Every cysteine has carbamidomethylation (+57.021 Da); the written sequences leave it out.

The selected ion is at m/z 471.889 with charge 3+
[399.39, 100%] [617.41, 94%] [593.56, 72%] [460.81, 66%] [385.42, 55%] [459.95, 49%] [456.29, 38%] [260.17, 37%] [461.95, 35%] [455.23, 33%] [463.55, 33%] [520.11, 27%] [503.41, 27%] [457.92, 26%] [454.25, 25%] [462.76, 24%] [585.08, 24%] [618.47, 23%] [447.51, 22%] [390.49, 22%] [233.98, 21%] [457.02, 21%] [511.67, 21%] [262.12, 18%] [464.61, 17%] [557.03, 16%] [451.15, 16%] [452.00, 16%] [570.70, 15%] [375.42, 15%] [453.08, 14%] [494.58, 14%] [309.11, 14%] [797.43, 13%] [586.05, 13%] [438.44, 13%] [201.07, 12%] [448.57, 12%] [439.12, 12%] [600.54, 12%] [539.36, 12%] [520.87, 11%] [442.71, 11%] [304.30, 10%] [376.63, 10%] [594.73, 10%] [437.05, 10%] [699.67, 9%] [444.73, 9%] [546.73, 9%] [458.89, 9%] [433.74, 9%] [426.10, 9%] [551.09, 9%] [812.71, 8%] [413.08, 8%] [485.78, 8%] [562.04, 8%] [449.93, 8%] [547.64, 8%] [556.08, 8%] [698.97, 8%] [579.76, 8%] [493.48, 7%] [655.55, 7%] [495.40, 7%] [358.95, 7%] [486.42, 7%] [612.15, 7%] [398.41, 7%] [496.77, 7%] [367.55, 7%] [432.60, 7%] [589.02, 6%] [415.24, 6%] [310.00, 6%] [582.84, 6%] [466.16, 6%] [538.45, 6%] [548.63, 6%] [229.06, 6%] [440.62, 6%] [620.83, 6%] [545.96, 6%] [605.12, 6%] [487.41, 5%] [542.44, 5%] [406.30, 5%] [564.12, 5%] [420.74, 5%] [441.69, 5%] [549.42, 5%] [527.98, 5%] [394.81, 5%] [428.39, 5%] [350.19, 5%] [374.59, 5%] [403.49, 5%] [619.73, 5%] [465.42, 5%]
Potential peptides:
  DLAHM[Oxidation]NVNQAER: 99%
Mods: oxidation on M5
Cleavages seen: 4 of 11
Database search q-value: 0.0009
Source protein: Uncharacterized protein (Tb06.30P15.340, Q586I0)
Taxon: Trypanosoma brucei
Residues the ladder does not order: D1-L2, A3-V7, Q9-A10, E11-R12
Peak assignments:
- 304.30: y2
- 503.41: y4
- 617.41: y5
- 593.56: y10++
- 229.06: b2
- 797.43: b7
- 399.39: b7++
- 456.29: b8++
- 201.07: a2
- 618.47: y5 13C

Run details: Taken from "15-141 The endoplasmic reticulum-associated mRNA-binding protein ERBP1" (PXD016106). The sample comes from Trypanosoma brucei. The study characterises the Trypanosoma brucei ER-associated mRNA-binding protein ERBP1. Proteins co-purifying with TAP-tagged ERBP1 from bloodstream-form cells were identified by LC-MS in three independent experiments, with TAP-GFP cell lines as control. The sample: material: bloodstream-form cells, affinity-purified protein complexes; extract: tandem affinity purification eluate. The digest was prepared with trypsin. Data were collected with CID fragmentation on LTQ Orbitrap. Fragment m/z values are accurate only to about 0.5.